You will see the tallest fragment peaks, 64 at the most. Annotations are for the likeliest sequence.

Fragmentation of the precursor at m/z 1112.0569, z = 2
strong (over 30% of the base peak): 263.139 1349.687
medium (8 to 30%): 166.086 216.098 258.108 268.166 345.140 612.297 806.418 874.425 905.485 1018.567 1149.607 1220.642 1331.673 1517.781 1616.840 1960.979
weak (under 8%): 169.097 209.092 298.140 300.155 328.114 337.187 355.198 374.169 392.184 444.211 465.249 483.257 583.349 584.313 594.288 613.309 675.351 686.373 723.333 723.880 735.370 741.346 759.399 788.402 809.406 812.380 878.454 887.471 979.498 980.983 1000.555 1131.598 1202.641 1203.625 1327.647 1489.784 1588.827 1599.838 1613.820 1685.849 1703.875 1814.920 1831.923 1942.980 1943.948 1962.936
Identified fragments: [(166.086, "y1 +F"), (263.139, "y2 +P"), (392.184, "y3 +E"), (874.425, "y8"), (258.108, "b2 +EQ"), (735.370, "b7"), (806.418, "b8 +A"), (905.485, "b9 +V"), (1018.567, "b10 +L"), (1149.607, "b11 +M"), (1220.642, "b12 +A"), (1349.687, "b13 +E"), (675.351, "b13++"), (723.880, "b14++ +P"), (1517.781, "b15 +A"), (759.399, "b15++"), (1616.840, "b16 +V"), (1703.875, "b17 +S"), (1831.923, "b18 +Q"), (1960.979, "b19 +E"), (980.983, "b19++"), (374.169, "y3-H2O"), (788.402, "b8-H2O"), (887.471, "b9-H2O"), (1000.555, "b10-H2O"), (1131.598, "b11-H2O"), (1202.641, "b12-H2O"), (1203.625, "b12-NH3"), (1331.673, "b13-H2O"), (1599.838, "b16-NH3"), (1685.849, "b17-H2O"), (1814.920, "b18-NH3"), (1942.980, "b19-H2O"), (1943.948, "b19-NH3"), (1489.784, "a15"), (169.097, "internal PA"), (216.098, "internal SQ"), (268.166, "internal PAV"), (298.140, "internal AEP"), (345.140, "internal SQE"), (355.198, "internal PAVS"), (444.211, "internal VSQE"), (483.257, "internal PAVSQ"), (612.297, "internal PAVSQE")]
First choice: EQLGLGHAVLMAEPAVSQEPF, 99%
Modified residues: none
Elemental formula: C99H155N25O31S
Mass error: -2.2 ppm
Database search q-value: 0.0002
Protein match: UTP--glucose-1-phosphate uridylyltransferase (galF, O67602)
Position in protein: 106-126
Taxon: Aquifex aeolicus
Peptide ends: one end was not made by the enzyme
Residues the ladder does not order: E1-Q2, L3-H7

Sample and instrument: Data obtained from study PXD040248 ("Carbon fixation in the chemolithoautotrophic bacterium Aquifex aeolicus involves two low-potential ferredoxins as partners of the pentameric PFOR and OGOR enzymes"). The sample was obtained from Aquifex aeolicus. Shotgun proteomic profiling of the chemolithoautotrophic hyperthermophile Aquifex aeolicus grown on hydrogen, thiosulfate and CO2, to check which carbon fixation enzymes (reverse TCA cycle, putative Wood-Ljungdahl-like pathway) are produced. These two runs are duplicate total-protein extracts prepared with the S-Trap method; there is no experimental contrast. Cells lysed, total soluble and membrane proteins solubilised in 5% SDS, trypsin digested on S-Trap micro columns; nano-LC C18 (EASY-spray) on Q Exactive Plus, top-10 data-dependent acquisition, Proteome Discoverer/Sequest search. Recorded for this sample: strain: VF5; material: cells; medium: SME mineral medium with thiosulfate under H2/CO2; time: late exponential phase; extract: total protein extract (5% SDS), S-Trap digestion. The enzyme used for digestion was trypsin. Fragmentation | HCD.